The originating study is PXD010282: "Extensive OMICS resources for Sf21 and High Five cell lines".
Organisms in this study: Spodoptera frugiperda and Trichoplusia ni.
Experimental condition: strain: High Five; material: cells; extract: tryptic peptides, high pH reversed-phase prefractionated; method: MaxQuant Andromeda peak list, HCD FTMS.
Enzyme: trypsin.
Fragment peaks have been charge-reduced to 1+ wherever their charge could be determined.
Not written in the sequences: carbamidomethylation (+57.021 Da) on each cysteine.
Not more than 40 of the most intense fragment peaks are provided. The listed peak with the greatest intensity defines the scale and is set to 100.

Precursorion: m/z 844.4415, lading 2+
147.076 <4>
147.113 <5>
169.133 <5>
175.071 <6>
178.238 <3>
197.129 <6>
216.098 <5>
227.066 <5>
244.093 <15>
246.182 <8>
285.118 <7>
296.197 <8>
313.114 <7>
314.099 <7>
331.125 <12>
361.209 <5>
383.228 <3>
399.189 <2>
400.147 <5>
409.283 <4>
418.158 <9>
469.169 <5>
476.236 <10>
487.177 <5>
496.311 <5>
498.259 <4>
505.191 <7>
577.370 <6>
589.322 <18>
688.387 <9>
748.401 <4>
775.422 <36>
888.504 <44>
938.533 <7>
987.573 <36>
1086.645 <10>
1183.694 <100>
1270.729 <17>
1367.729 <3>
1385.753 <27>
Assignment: SSQDSPVVLSVLDDVK
Chance of being right: 65%
Could also be: SSQDSPVVLSVIDDVK (35%)
Leucine and isoleucine cannot be told apart here.
Explained peaks, taking the likeliest candidate: {"147.113": "y1", "246.182": "y2", "361.209": "y3", "476.236": "y4", "589.322": "y5", "688.387": "y6", "775.422": "y7", "888.504": "y8", "987.573": "y9", "1086.645": "y10", "1183.694": "y11", "1270.729": "y12", "1385.753": "y13", "175.071": "b2", "418.158": "b4", "505.191": "b5", "748.401": "y14-H2O^2", "285.118": "b3-H2O", "400.147": "b4-H2O", "487.177": "b5-H2O", "147.076": "a2", "169.133": "int. PV-CO", "197.129": "int. PV", "216.098": "int. SQ", "244.093": "int. QD", "296.197": "int. PVV", "313.114": "int. SQD-H2O", "331.125": "int. SQD", "383.228": "int. SPVV", "399.189": "int. DSPV", "409.283": "int. PVVL", "496.311": "int. PVVLS"}